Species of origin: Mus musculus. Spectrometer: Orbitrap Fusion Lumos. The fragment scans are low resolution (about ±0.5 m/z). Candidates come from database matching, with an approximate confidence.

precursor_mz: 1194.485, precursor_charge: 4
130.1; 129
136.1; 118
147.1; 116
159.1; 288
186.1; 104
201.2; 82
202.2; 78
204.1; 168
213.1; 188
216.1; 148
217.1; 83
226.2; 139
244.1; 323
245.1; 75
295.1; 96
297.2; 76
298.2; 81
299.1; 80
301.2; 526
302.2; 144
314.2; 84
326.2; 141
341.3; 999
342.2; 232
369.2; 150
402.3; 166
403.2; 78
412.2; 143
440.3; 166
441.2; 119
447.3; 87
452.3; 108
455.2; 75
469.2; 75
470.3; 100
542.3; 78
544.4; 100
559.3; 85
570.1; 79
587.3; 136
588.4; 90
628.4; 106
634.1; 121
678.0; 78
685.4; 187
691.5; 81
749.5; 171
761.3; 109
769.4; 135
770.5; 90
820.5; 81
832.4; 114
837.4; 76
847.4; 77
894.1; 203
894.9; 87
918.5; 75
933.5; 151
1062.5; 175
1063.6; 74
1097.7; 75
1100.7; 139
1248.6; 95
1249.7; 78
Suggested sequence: unidentified